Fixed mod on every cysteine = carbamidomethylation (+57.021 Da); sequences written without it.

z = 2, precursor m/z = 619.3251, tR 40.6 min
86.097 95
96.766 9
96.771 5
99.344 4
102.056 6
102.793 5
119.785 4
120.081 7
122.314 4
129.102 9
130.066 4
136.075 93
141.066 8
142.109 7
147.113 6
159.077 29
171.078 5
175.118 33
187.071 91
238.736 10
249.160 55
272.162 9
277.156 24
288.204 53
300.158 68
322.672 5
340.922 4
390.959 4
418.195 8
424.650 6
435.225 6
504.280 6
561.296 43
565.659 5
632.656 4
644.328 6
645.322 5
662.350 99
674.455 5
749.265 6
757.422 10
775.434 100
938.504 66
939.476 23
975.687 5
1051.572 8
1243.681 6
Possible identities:
- GELYLTGSELR | 0.99
Monoisotopic mass: 1236.6350 Da; Precursor mass error: +0.5 ppm; Intensity explained: 85%; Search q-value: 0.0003; Protein: Probable imidazolonepropionase (Amdhd1, D4AAV1); Location: 107-117; Precursor neutral mass: 1236.636 Da
Peaks accounted for: {"86.10": "Imm-L/I", "102.06": "Imm-E", "136.08": "Imm-Y", "159.08": "a2", "175.12": "y1", "187.07": "b2", "249.16": "int(LY-CO)", "272.16": "a3", "277.16": "int(LY)", "288.20": "y2", "300.16": "b3", "322.67": "y6-H2O(2+)", "435.23": "int(YLTG)", "504.28": "y4", "561.30": "y5", "644.33": "y6-H2O", "645.32": "y6-NH3", "662.35": "y6", "757.42": "y7-H2O", "775.43": "y7", "938.50": "y8", "1051.57": "y9"}

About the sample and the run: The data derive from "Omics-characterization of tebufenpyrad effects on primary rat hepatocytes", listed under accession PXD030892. In terms of species, the sample is from Rattus norvegicus. Recorded for this sample: treatment: vehicle (DMSO); dose: 0 µM (1% DMSO); time: 24 h. The protease here was trypsin. Instrument used: Q Exactive.